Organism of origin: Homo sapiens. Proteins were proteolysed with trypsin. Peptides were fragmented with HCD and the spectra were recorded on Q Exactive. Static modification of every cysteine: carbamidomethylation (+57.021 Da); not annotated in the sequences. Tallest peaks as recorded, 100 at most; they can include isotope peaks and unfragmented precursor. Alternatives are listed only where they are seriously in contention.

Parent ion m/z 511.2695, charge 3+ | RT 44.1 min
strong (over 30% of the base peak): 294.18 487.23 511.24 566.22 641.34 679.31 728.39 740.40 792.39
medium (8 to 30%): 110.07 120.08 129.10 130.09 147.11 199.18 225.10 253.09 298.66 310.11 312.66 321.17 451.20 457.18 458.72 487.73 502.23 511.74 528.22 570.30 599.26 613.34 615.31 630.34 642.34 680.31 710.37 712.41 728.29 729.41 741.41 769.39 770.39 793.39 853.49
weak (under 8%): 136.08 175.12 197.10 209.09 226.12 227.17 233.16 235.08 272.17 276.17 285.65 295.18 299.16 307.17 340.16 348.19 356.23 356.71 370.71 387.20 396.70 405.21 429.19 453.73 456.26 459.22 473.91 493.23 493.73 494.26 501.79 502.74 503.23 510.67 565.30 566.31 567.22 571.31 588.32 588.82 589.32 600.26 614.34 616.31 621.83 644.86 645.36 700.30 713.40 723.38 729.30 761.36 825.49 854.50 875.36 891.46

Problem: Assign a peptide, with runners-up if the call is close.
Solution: ARDINAVLIDM(ox)ER - secure, 99%

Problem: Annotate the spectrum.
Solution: y1 = 175.12, int LI-CO = 199.18, int LI = 227.17, b5 2+ = 285.65, b6-NH3 2+ = 312.66, b6 2+ = 321.17, y5 2+ = 340.16, b7 2+ = 370.71, y3-CH4SO = 387.20, y6 2+ = 396.70, y3 = 451.20, b4 = 456.26, y4-CH4SO = 502.23, y4-CH4SO iso1 = 503.23, y4 = 566.22, y4 iso1 = 567.22, b5 = 570.30, b5 iso1 = 571.31, a6 = 613.34, a6 iso1 = 614.34, y5-CH4SO = 615.31, y5-CH4SO iso1 = 616.31, b6 = 641.34, b6 iso1 = 642.34, y5 = 679.31, y5 iso1 = 680.31, a7 = 712.41, b7-NH3 = 723.38, y6-CH4SO = 728.39, b7 = 740.40, b7 iso1 = 741.41, y6 = 792.39, y6 iso1 = 793.39, a8 = 825.49, b8 = 853.49, b8 iso1 = 854.50, y7 = 891.46

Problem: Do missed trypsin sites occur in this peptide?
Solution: 1 (after R2).

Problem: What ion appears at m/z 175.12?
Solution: It is y1 at m/z 175.12: the last residue (R), charge 1+.

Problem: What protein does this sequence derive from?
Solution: Double-stranded RNA-specific adenosine deaminase (ADAR, P55265), residues 327 to 339.